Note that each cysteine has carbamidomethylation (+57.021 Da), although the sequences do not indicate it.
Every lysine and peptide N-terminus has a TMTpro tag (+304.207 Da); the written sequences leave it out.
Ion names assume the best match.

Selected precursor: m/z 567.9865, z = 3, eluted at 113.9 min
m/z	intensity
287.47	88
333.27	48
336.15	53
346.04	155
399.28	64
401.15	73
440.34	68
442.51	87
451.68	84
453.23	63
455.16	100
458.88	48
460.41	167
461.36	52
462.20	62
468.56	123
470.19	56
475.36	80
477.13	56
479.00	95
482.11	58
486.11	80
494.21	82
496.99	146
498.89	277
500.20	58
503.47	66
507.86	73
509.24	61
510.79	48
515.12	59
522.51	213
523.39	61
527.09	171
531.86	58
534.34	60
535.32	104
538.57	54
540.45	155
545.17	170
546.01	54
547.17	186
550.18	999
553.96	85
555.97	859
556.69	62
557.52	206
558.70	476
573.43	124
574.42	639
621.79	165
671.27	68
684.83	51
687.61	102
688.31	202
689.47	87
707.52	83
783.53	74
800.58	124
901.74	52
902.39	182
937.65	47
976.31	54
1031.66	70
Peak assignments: y3 +GNR (346.04) | y4 +N (460.41) | y6 +EV (688.31) | y8 +TI (902.39) | y9 +E (1031.66) | b2 +GL (475.36) | b3 +V (574.42) | b5 +PE (800.58) | b9 2+ (621.79) | b11 2+ +NG (707.52) | y10-H2O 2+ (555.97) | b7-H2O 2+ (498.89) | y8 2+ or b6 2+ (451.68) | y4 13C (461.36) | y6 13C (689.47)
Peptide candidates:
1. GLVPETIEVNGNR (0.99)
Modified residues: only the fixed ones; Molecular formula: C67[13C]7H125N19[15N]2O24; Theoretical neutral mass: 1700.9382 Da; Precursor error: -0.3 ppm; Bond coverage: 8 of 12; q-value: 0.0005; Protein: Crp/Fnr family transcriptional regulator (DEJ46_12835, A0A5P2ASQ0); Position in protein: 362-374; Neutral mass: 1700.938 Da

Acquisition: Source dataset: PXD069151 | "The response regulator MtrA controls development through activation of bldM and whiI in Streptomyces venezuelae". In terms of species, the sample is from Streptomyces venezuelae. The study asks how the response regulator MtrA controls development in Streptomyces venezuelae, whose deletion mutant is bald on R2YE but sporulates on MYM agar. Wild-type and mtrA deletion strains were grown on MYM or R2YE (without glucose) agar and compared by TMT-multiplexed proteomics. Experimental condition: strain: NRRL B-65442; material: mycelium from agar colonies; time: 5 days; mixed channels: wild type and mtrA deletion, each on MYM agar and R2YE agar; genome: NZ_CP018074.1. Enzyme used for proteolysis: trypsin. Instrument = Orbitrap Eclipse; fragmentation = CID. Fragments were measured at unit resolution, so match them within 0.5 m/z.